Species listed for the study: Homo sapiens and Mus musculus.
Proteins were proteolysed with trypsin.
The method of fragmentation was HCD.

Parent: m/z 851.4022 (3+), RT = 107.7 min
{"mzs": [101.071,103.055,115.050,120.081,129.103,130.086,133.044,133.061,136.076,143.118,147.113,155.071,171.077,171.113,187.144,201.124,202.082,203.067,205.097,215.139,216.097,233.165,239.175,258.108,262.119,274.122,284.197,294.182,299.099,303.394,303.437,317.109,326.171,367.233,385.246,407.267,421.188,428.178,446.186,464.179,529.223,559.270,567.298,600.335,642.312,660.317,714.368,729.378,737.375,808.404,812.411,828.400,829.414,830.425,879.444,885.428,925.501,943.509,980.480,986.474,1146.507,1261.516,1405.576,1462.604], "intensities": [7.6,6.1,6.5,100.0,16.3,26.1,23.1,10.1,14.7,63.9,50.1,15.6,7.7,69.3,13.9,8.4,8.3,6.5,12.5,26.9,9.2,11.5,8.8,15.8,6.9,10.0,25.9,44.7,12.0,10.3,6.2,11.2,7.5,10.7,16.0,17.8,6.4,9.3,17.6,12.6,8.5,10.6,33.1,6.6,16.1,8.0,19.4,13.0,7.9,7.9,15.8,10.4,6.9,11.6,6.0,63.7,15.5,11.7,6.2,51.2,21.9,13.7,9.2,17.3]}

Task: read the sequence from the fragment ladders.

Neutral mass 2551.185 Da (precursor m/z 851.4022, 3+).

The y-ion series, read from the C-terminus, with a start of 19.018 (water plus a proton):
y1 147.113: +128.095 = K
y2 294.182: +147.069 = F
y3 407.267: +113.085 = L/I
y4 567.298: +160.031 = C(+57.02)
y5 714.368: +147.070 = F
y6 828.400: +114.032 = N
y7 885.428: +57.028 = G
y8 986.474: +101.046 = T
y9 1146.507: +160.033 = C(+57.02)
y10 1261.516: +115.009 = D
y12 1405.576: +144.060 = possibly G + S (order not shown)
y13 1462.604: +57.028 = G
Delta mass, final y ion to intact peptide (MH+): 1089.59 = residues not identified by this step

We read the b series from the N-terminus, starting from a proton (1.007):
b2 171.113: +170.106 = possibly A + V, or G + L/I (order not shown)
b3 284.197: +113.084 = L/I
b4 385.246: +101.049 = T
b6 600.335: +215.089 = possibly N + T, or Q + S (order not shown)
b7 729.378: +129.043 = E
b8 830.425: +101.047 = T
b9 943.509: +113.084 = L/I

b 943.509 plus y 1462.604 differs from the neutral mass plus two protons by 147.09 = F

Reading, N- to C-terminus: [gap 170.106]LT[gap 215.089]ETLFG[gap 144.060]DC(+57.02)TGNFC(+57.02)LFK (unresolved stretches are given as masses). L = Leu or Ile.

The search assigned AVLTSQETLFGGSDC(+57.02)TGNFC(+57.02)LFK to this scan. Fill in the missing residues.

AV weighs 170.106, for the gap of 170.106.
SQ weighs 215.091, for the gap of 215.089.
GS weighs 144.053, for the gap of 144.060.
Calculated mass 2551.172 Da; observed 2551.185 Da.

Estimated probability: 0.99
Peak labels: 120.081 [immonium F], 171.113 [b2+], 143.118 [a2+], 885.428 [y7+], 986.474 [y8+], 147.113 [y1+], 294.182 [y2+], 567.298 [y4+], 215.139 [int(LT)], 130.086 [y1-NH3+], 284.197 [b3+], 133.044 [immonium C(cam)], 1146.507 [y9+], 714.368 [y5+], 407.267 [y3+], 446.186 [int(TSQE)], 1462.604 [y13+], 129.103 [y1-H2O+], 385.246 [b4+], 812.411 [b8-H2O+], 258.108 [int(QE)], 925.501 [b9-H2O+], 187.144 [int(LT-CO)], 1261.516 [y10+], 729.378 [b7+], 205.097 [int(FG)], 943.509 [b9+], 830.425 [b8+], 317.109 [int(GGSD)], 367.233 [b4-H2O+], 828.400 [y6+], 274.122 [int(C(+57.02)L)], 216.097 [int(SQ)], 1405.576 [y12+], 202.082 [int(GGS)], 101.071 [immonium Q], 262.119 [int(NF)], 600.335 [b6+], 115.050 [int(GG)], 203.067 [int(SD)], 421.188 [int(FC(+57.02)L)]